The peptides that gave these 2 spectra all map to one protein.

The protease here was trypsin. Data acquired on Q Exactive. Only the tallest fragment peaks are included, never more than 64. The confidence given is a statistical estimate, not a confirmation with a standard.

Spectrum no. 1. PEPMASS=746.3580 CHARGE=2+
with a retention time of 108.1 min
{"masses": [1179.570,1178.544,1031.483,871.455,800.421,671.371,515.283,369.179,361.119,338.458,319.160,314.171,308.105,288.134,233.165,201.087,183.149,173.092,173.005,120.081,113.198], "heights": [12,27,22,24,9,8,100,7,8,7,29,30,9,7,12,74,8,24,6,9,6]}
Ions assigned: 120.081 immonium F | 173.092 a(2) | 201.087 b(2) | 308.105 int(FC(cam)) | 314.171 b(3) | 319.160 y(3) | 361.119 int(C(cam)AE) | 369.179 int(PVGD) | 515.283 y(5) | 671.371 y(7) | 800.421 y(8) | 871.455 y(9) | 1031.483 y(10) | 1178.544 y(11)
Match: AEIFC(cam)AEGVPVGDK
Probability correct: 0.99

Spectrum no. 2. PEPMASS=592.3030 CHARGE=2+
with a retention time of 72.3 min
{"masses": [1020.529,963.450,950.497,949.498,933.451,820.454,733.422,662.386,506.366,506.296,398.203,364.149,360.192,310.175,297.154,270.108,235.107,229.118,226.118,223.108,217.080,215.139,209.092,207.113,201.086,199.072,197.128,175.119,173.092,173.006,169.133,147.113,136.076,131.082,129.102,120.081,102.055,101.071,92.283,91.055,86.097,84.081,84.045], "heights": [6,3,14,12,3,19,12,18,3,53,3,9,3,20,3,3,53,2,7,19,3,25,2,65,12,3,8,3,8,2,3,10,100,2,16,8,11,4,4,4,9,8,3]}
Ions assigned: 84.045 immonium E-H2O | 84.081 immonium K-NH3 | 102.055 immonium E | 129.102 y(1)-H2O | 136.076 immonium Y | 147.113 y(1) | 169.133 int(VP-CO) | 173.092 int(AE-CO) | 197.128 int(VP) | 199.072 int(ES-H2O) | 201.086 int(AE) | 207.113 a(2) | 217.080 int(ES) | 235.107 b(2) | 310.175 y(2) | 360.192 int(PVY) | 364.149 b(3) | 506.296 y(4) | 662.386 y(6) | 733.422 y(7) | 820.454 y(8) | 949.498 y(9) | 950.497 y(9) isotope | 1020.529 y(10)
Match: YAESAGVPVYK
Probability correct: 0.99

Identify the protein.
Phosphoadenosine-phosphosulphate reductase (THAPSDRAFT_24887, B8CCL3, Thalassiosira pseudonana).

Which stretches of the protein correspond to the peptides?
AEIFCAEGVPVGDK (144-157), YAESAGVPVYK (376-386).

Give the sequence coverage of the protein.
They cover 25 of 438 residues (6%).